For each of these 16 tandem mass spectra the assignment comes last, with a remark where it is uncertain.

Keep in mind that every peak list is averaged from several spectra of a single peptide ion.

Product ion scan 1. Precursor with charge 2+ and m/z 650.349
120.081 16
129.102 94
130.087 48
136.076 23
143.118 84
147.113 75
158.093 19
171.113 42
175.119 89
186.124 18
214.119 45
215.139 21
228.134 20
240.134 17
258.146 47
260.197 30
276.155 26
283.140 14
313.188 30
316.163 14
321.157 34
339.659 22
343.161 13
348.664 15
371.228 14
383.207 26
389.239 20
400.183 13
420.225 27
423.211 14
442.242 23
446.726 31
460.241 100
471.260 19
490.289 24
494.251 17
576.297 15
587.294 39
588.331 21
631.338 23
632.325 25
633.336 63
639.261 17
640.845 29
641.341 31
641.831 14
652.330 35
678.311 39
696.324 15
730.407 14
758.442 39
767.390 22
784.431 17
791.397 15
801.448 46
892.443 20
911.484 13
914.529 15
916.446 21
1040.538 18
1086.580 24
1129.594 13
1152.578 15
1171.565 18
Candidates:
1. AVGDGVAVK(carb)PTDK	firm
Modified residues: carbamylation on K9
Bond coverage: 9 of 12
Source protein: PTS system N-acetylglucosamine-specific EIICBA component (nagE, P09323)
Species: Escherichia coli
Order not fixed by the main ion series: A1-V2, P10-D12
Annotation:
147.11  y(1)
460.24  y(4)
631.34  y(5)
730.41  y(6)
801.45  y(7)
1129.59  y(11)
171.11  b(2)
228.13  b(3)
343.16  b(4)
400.18  b(5)
129.10  y(1)-H2O
130.09  y(1)-NH3
143.12  a(2)
641.34  precursor-H2O++
641.83  precursor-NH3++

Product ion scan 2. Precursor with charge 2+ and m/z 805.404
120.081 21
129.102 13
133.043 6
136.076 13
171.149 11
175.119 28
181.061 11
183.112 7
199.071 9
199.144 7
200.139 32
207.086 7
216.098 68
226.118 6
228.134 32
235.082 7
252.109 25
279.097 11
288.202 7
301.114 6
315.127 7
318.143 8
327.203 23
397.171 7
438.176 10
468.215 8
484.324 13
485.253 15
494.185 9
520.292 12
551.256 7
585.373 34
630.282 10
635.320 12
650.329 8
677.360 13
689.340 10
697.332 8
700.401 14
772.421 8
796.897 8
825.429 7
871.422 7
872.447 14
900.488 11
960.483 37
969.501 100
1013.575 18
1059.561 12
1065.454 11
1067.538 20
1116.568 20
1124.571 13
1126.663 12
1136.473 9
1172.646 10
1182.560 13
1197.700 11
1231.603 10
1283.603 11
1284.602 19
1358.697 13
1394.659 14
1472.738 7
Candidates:
1. HNGEIVPLDDTMLR	firm
Modified residues: none
Bond coverage: 9 of 13
Order not fixed by the main ion series: G3-E4, P7-D9, T11-M12
Annotation:
175.12  y(1)
288.20  y(2)
520.29  y(4)
635.32  y(5)
960.48  y(8)
1059.56  y(9)
1172.65  y(10)
1358.70  y(12)
1472.74  y(13)
252.11  b(2)
438.18  b(4)
551.26  b(5)
650.33  b(6)
235.08  b(2)-NH3
796.90  precursor-NH3++
301.11  int NGE

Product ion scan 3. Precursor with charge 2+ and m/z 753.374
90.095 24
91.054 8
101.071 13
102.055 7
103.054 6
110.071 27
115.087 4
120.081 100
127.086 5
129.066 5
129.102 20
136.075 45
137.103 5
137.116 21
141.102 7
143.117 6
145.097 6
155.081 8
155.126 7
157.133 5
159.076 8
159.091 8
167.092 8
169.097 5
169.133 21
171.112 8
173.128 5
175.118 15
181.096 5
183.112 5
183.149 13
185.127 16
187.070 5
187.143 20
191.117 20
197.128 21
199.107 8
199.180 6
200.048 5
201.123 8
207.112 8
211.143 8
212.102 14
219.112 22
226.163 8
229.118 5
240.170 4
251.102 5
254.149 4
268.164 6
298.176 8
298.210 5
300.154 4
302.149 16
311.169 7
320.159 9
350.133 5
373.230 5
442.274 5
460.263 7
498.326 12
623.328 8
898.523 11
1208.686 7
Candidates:
1. FATITAYDYSFAK(+8)	firm
Modified residues: a heavy SILAC label on K13
Bond coverage: 7 of 12
Source protein: 3-methyl-2-oxobutanoate hydroxymethyltransferase (panB, P31057)
Species: Escherichia coli
Order not fixed by the main ion series: F1-A2, I4-D8
Annotation:
155.13  y(1)
226.16  y(2)
373.23  y(3)
460.26  y(4)
623.33  y(5)
219.11  b(2)
320.16  b(3)
137.12  y(1)-H2O
302.15  b(3)-H2O
191.12  a(2)
350.13  int AYD
120.08  imm F
136.08  imm Y

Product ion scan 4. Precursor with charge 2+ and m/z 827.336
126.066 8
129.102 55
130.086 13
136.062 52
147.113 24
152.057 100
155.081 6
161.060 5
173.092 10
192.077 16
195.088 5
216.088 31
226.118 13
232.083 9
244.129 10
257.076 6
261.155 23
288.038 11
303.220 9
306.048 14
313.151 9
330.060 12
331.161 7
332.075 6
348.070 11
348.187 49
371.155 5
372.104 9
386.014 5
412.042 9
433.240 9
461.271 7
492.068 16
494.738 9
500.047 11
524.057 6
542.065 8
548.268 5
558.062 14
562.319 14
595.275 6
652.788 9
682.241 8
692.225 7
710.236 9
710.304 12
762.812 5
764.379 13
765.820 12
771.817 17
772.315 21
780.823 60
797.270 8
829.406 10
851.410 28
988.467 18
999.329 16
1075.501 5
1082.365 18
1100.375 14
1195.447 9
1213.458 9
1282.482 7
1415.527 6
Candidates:
1. M(ox)SDDNSHSSDTISNK	firm
Modified residues: oxidation on M1
Bond coverage: 12 of 14
Source protein: Magnesium and cobalt efflux protein CorC (corC, P0AE78)
Species: Escherichia coli
Order not fixed by the main ion series: M1-S2, S9-D10
Annotation:
147.11  y(1)
261.16  y(2)
348.19  y(3)
461.27  y(4)
562.32  y(5)
764.38  y(7)
851.41  y(8)
988.47  y(9)
494.74  y(9)++
1075.50  y(10)
595.28  y(11)++
652.79  y(12)++
710.30  y(13)++
129.10  y(1)-H2O
130.09  y(1)-NH3
244.13  y(2)-NH3
331.16  y(3)-NH3

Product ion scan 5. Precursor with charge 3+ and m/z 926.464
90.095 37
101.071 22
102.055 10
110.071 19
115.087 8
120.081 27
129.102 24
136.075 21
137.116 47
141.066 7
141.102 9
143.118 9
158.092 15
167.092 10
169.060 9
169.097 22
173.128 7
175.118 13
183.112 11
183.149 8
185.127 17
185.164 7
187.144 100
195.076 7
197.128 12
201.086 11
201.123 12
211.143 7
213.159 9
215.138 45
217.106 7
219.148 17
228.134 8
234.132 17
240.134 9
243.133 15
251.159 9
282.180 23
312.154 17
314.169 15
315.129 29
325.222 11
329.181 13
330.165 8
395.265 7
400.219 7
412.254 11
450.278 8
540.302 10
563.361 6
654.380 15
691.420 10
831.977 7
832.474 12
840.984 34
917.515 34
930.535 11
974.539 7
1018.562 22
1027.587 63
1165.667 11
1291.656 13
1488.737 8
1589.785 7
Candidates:
1. TLNAEIVFVM(cam)S(cam)QGTDTPEQLKER(cam)	speculative
2. TLNAEIVFVMS(cam)QGTDTPEQLK(cam)ER(cam)	speculative
3. NAVENHFDTSYELESLLEQRVKR	speculative
Annotation (top candidate):
215.14  b(2)
329.18  b(3)
400.22  b(4)
197.13  b(2)-H2O
312.15  b(3)-NH3
187.14  a(2)
314.17  int AEI
315.13  int NAE
101.07  imm Q
102.06  imm E
120.08  imm F

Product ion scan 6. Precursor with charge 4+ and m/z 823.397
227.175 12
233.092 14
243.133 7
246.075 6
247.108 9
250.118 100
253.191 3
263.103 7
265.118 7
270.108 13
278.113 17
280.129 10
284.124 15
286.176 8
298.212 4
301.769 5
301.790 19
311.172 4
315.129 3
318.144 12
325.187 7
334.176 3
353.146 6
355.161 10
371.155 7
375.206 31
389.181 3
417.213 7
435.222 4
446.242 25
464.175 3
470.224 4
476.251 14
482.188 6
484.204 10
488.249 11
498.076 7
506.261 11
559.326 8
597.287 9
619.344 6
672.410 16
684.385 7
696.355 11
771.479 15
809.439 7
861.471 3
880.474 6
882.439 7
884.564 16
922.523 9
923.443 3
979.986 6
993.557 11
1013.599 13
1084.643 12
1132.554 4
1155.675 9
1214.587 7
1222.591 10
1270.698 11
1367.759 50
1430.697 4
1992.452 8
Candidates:
1. (succ)-TNSYFQNTEYAARNYPDAAELVLLAPMK	good
Modified residues: succinylation on the N-terminus
Bond coverage: 11 of 27
Source protein: Uncharacterized protein YejA (yejA, P33913)
Species: Escherichia coli
Order not fixed by the main ion series: T1-Y15, P26-K28
Annotation:
375.21  y(3)
446.24  y(4)
559.33  y(5)
672.41  y(6)
771.48  y(7)
884.56  y(8)
1013.60  y(9)
1084.64  y(10)
1155.68  y(11)
1270.70  y(12)
1367.76  y(13)
684.39  y(13)++
284.12  int PDA
298.21  int LLA
355.16  int PDAA
484.20  int PDAAE
597.29  int PDAAEL

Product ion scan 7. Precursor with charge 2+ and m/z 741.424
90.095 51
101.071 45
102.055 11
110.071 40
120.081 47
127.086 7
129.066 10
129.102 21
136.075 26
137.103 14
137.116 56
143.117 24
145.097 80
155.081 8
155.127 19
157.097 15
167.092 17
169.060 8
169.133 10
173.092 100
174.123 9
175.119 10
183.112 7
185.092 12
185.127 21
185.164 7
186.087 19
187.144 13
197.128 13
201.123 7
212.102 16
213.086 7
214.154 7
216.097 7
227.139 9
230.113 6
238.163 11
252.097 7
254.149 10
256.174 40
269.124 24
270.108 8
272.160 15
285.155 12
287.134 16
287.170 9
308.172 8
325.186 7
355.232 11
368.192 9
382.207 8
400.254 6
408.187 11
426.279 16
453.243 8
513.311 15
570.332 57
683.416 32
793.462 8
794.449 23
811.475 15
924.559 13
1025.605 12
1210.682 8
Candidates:
1. TAVGQTIQIGSGITK(+8)	firm
Modified residues: a heavy SILAC label on K15
Bond coverage: 11 of 14
Source protein: Cell division protein FtsZ (ftsZ, P0A9A6)
Species: Escherichia coli
Order not fixed by the main ion series: T1-A2, G4-Q5, G12-I13
Annotation:
155.13  y(1)
256.17  y(2)
426.28  y(4)
513.31  y(5)
570.33  y(6)
683.42  y(7)
811.48  y(8)
924.56  y(9)
1025.61  y(10)
1210.68  y(12)
173.09  b(2)
272.16  b(3)
137.12  y(1)-H2O
238.16  y(2)-H2O
793.46  y(8)-H2O
794.45  y(8)-NH3
155.08  b(2)-H2O
254.15  b(3)-H2O
145.10  a(2)
129.10  int VG-CO
157.10  int VG
186.09  int GQ
212.10  int QT-H2O
230.11  int QT
269.12  int GQT-H2O
285.16  int VGQ
287.13  int GQT
355.23  int IQI
101.07  imm Q

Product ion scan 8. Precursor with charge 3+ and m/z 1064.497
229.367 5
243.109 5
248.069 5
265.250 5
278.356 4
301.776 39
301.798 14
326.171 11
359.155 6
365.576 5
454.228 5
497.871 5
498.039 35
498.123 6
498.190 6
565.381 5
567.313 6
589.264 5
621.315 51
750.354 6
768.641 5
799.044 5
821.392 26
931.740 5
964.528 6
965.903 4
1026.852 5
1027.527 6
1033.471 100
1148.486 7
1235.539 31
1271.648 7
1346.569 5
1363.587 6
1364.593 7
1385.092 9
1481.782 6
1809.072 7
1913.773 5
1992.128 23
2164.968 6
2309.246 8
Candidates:
1. ITEAGLAYAHPFPLSC(cam)VQ(deam)SDPDAEPYWR	good
Modified residues: carbamidomethylation on C16 and deamidation on Q18
Bond coverage: 10 of 27
Source protein: Glucose-1-phosphate adenylyltransferase (glgC, P0A6V1)
Species: Escherichia coli
Order not fixed by the main ion series: I1-H10, P11-F12, P13-L14, S15-V17, P21-D22, P25-R28
Annotation:
621.32  y(4)
750.35  y(5)
821.39  y(6)
1033.47  y(8)
1148.49  y(9)
1235.54  y(10)
1364.59  y(11)
2164.97  y(18)
1027.53  b(10)
1271.65  b(12)
1481.78  b(14)
1346.57  y(11)-H2O
326.17  b(3)-H2O
454.23  b(5)-H2O
567.31  b(6)-H2O
248.07  int SC(cam)
359.16  int TEAG

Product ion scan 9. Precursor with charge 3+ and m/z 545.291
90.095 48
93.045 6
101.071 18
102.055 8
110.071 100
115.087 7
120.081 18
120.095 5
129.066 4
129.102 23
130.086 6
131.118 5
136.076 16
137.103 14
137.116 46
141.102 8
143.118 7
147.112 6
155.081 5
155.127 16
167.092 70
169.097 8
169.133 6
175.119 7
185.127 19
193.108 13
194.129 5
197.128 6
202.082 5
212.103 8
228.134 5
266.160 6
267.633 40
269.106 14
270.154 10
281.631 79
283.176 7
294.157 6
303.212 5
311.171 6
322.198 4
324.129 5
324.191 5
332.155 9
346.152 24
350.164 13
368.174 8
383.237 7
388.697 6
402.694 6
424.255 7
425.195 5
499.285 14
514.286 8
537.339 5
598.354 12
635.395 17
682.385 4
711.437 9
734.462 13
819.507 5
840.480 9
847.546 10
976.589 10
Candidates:
1. HMVH(cam)E(cam)LVSNLR(cam)K	fair
2. HMVH(cam)ELVSNLR(cam)K(cam)	speculative
Source protein: Triosephosphate isomerase (tpiA, P0A858)
Species: Escherichia coli
Annotation (top candidate):
147.11  y(1)
269.11  b(2)
368.17  b(3)
281.63  b(4)++
129.10  y(1)-H2O
130.09  y(1)-NH3
350.16  b(3)-H2O
425.20  int MVH(cam)
110.07  imm H

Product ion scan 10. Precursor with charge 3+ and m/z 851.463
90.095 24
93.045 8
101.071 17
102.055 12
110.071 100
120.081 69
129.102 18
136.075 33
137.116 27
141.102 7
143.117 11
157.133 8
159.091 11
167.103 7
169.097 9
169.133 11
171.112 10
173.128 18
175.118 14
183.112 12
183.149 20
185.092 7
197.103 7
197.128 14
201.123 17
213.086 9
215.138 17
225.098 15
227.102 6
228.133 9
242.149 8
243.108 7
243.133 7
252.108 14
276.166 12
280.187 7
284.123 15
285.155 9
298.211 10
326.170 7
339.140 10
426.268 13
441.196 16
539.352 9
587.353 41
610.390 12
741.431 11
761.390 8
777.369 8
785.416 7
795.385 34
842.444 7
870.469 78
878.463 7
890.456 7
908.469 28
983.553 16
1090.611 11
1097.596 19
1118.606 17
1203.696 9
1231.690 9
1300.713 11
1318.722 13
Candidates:
1. ELAER(+10)ADLPLLSHNLPADFAALR(+10)	firm
Modified residues: a heavy SILAC label on R5 and a heavy SILAC label on R23
Bond coverage: 11 of 22
Source protein: Threonine synthase (thrC, P00934)
Species: Escherichia coli
Order not fixed by the main ion series: E1-L2, A3-D7, P9-L10, P16-D18, F19-A21, L22-R23
Annotation:
298.21  y(2)
587.35  y(5)
870.47  y(8)
983.55  y(9)
1097.60  y(10)
243.13  b(2)
795.39  b(7)
908.47  b(8)
1118.61  b(10)
1231.69  b(11)
1318.72  b(12)
785.42  b(14)++
777.37  b(7)-H2O
1300.71  b(12)-H2O
102.06  a(1)
215.14  a(2)
1090.61  a(10)
1203.70  a(11)
141.10  int PA-CO
169.10  int PA
173.13  int LS-CO
183.11  int LS-H2O
197.10  int SH-CO
201.12  int LS
225.10  int SH
228.13  int NL
252.11  int HN
284.12  int PAD
326.17  int DLP
339.14  int SHN
110.07  imm H
120.08  imm F

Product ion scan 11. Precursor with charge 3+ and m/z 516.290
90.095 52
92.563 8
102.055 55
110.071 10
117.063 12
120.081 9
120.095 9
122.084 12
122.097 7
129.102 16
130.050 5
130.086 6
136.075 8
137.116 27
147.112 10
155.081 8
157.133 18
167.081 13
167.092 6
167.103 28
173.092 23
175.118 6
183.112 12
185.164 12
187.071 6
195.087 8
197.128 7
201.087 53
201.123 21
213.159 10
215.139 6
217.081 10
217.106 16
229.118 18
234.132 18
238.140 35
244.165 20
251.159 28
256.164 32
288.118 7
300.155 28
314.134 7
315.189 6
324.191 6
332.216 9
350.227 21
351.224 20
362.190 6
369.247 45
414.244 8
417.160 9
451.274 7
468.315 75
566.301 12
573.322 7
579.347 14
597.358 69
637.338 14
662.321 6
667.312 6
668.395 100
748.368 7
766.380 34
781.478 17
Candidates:
1. NK(+8)VTDAEIAEVLAR(+10)	firm
Modified residues: a heavy SILAC label on K2 and a heavy SILAC label on R14
Bond coverage: 11 of 13
Source protein: Chaperone protein ClpB (clpB, P63284)
Species: Escherichia coli
Order not fixed by the main ion series: N1-K2, A13-R14
Annotation:
256.16  y(2)
369.25  y(3)
468.32  y(4)
597.36  y(5)
668.40  y(6)
781.48  y(7)
251.16  b(2)
350.23  b(3)
451.27  b(4)
566.30  b(5)
637.34  b(6)
766.38  b(7)
579.35  y(5)-H2O
234.13  b(2)-NH3
332.22  b(3)-H2O
167.10  b(3)-NH3++
748.37  b(7)-H2O
173.09  int AE-CO
183.11  int VT-H2O
185.16  int VL-CO
187.07  int DA
201.09  int AE
201.12  int VT
213.16  int VL
217.08  int TD
229.12  int EV
288.12  int TDA
300.16  int AEV
417.16  int TDAE
102.06  imm E

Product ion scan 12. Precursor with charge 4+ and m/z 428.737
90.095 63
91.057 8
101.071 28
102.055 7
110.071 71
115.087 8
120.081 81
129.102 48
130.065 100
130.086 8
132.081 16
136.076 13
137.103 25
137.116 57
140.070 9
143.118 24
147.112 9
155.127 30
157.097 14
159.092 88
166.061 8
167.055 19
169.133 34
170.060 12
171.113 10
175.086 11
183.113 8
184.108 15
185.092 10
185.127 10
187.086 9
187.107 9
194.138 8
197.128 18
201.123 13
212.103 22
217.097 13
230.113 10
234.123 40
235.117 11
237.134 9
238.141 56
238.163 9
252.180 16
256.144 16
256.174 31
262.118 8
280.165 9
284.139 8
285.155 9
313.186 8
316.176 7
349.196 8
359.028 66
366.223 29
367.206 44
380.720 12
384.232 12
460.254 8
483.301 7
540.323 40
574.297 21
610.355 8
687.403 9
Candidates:
1. NFGK(+8)HPVTPWGVQTK(+8)	good
Modified residues: a heavy SILAC label on K4 and a heavy SILAC label on K15
Bond coverage: 6 of 14
Source protein: Large ribosomal subunit protein uL2 (rplB, P60422)
Species: Escherichia coli
Order not fixed by the main ion series: N1-F2, G3-W10
Annotation:
155.13  y(1)
256.17  y(2)
384.23  y(3)
483.30  y(4)
540.32  y(5)
262.12  b(2)
137.12  y(1)-H2O
238.16  y(2)-H2O
366.22  y(3)-H2O
367.21  y(3)-NH3
184.11  y(3)-NH3++
574.30  b(5)-H2O
234.12  a(2)
285.16  int GVQ
101.07  imm Q
110.07  imm H
159.09  imm W

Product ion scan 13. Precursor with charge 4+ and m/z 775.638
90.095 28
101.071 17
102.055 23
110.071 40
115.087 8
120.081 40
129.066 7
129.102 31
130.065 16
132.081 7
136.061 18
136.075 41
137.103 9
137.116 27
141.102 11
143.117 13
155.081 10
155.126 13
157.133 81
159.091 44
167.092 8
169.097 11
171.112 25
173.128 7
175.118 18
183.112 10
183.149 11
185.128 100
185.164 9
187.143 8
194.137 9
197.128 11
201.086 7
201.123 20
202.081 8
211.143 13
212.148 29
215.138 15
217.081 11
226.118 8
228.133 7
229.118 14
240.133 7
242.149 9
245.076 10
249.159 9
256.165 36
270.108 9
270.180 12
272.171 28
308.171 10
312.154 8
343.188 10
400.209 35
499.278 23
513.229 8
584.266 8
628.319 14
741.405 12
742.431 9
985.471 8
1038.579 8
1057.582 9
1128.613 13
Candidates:
1. LAAITDWTAENVHHAIQATADELEVGMGK(+8)	good
Modified residues: a heavy SILAC label on K29
Bond coverage: 10 of 28
Source protein: Glutamate--tRNA ligase (gltX, P04805)
Species: Escherichia coli
Order not fixed by the main ion series: L1-A2, I4-A20, D21-E22
Annotation:
155.13  y(1)
212.15  y(2)
343.19  y(3)
400.21  y(4)
499.28  y(5)
628.32  y(6)
741.41  y(7)
985.47  y(9)
185.13  b(2)
256.17  b(3)
137.12  y(1)-H2O
194.14  y(2)-H2O
157.13  a(2)
101.07  imm Q
102.06  imm E
110.07  imm H
159.09  imm W

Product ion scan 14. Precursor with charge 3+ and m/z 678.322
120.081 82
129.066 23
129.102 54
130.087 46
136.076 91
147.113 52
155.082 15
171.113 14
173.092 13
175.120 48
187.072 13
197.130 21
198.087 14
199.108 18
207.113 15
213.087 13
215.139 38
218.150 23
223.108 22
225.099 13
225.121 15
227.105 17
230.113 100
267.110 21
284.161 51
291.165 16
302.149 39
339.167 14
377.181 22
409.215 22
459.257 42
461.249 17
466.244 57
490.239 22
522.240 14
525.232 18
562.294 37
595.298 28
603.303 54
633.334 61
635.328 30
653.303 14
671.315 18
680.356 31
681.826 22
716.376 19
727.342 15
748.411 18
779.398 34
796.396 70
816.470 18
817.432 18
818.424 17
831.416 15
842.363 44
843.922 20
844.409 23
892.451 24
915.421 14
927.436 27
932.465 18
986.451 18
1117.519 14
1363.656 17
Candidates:
1. EIGAHYPGFETDIHGAYR	good
Modified residues: none
Bond coverage: 8 of 17
Source protein: Inducible lysine decarboxylase (cadA, P0A9H3)
Species: Escherichia coli
Order not fixed by the main ion series: E1-Y6, P7-E10, A16-Y17
Annotation:
175.12  y(1)
409.22  y(3)
466.24  y(4)
603.30  y(5)
302.15  y(5)++
716.38  y(6)
831.42  y(7)
932.47  y(8)
681.83  y(12)++
671.32  b(6)
915.42  y(8)-NH3
522.24  y(9)-H2O++
225.12  b(2)-H2O
490.24  b(5)-H2O
653.30  b(6)-H2O
215.14  a(2)
120.08  imm F
136.08  imm Y

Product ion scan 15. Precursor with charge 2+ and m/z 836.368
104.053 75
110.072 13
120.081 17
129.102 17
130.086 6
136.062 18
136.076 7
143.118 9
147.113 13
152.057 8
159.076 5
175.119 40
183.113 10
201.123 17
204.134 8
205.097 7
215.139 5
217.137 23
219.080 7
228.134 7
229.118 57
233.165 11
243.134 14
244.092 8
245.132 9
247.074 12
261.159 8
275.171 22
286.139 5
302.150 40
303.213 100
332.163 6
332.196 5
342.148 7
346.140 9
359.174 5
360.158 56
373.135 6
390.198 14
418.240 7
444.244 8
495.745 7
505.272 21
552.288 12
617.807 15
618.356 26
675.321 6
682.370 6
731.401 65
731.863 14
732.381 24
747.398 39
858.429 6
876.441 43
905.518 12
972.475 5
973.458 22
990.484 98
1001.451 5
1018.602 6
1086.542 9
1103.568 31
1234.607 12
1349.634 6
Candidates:
1. LDMLNEELS(ph)DKER	good
Modified residues: phosphorylation on S9
Bond coverage: 3 of 12
Source protein: Chaperone protein ClpB (clpB, P63284)
Species: Escherichia coli
Order not fixed by the main ion series: L1-D2, L4-E12
Annotation:
175.12  y(1)
229.12  b(2)
360.16  b(3)
858.43  y(7)-H3PO4
342.15  b(3)-H2O
201.12  a(2)
332.16  a(3)
359.17  int MLN
373.14  int NEE
104.05  imm M

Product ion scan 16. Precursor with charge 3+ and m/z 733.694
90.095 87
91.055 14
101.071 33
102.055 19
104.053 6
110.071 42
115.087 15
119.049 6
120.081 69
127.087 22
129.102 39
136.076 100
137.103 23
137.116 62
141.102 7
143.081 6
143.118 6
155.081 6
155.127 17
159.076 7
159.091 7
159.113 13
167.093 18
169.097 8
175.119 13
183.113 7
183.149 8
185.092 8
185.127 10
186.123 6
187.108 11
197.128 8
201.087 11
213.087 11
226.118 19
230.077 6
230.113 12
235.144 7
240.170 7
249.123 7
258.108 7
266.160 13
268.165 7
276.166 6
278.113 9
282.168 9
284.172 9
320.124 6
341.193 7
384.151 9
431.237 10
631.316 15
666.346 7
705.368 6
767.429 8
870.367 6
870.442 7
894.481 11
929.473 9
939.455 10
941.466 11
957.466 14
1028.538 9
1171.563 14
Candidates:
1. SSY(carb)NPAGNPLTIGEDVTVGHK	tentative
Annotation:
284.17  y(2)
341.19  y(3)
941.47  y(9)
129.10  y(1)-H2O
266.16  y(2)-H2O
102.06  imm E
110.07  imm H
136.08  imm Y

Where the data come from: Taxon: Escherichia coli. MS/MS fragmentation: HCD.